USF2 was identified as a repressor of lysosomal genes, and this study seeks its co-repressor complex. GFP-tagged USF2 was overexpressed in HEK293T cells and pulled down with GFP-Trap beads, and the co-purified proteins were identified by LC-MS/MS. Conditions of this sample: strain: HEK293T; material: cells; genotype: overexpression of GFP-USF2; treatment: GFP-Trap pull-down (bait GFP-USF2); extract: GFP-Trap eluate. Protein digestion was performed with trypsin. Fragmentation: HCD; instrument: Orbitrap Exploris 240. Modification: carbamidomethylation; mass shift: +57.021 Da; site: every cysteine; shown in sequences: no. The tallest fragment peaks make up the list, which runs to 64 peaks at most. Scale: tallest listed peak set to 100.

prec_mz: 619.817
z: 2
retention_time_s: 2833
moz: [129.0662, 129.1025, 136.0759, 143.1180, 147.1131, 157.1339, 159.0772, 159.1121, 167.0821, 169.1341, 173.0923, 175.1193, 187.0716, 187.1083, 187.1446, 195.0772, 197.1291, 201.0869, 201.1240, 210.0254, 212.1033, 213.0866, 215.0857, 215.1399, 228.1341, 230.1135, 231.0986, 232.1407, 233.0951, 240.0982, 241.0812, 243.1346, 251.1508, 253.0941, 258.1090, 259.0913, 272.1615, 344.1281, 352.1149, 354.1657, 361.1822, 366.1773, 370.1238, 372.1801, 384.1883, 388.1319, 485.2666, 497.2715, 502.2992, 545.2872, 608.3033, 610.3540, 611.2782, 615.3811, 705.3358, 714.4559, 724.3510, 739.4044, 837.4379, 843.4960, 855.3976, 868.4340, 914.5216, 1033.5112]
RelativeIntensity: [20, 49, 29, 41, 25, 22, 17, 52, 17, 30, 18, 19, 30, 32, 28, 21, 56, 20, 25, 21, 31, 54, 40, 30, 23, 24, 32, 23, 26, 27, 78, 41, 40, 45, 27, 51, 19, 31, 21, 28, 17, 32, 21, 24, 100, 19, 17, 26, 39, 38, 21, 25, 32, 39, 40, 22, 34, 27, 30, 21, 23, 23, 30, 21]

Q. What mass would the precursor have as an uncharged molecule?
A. The m/z less the proton mass (1.00728), all multiplied by 2, is 1237.619 Da.

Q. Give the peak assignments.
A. a2 = 230.1135 | b2-H2O = 240.0982 | b2-NH3 = 241.0812 | b2 = 258.1090 | b3-NH3 = 354.1657 | y3-H2O = 366.1773 | y3 = 384.1883 | y4 = 497.2715 | y5 = 610.3540 | b5-H2O = 611.2782 | b6-H2O = 724.3510 | y6 = 739.4044 | b7-H2O = 837.4379 | y7 = 868.4340

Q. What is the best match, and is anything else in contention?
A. {"QELEEILHDL": "99%"}

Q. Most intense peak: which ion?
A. The peak at m/z 384.1883 comes from y3, that is, the last 3 residues (HDL), charge 1+.

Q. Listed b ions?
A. b2.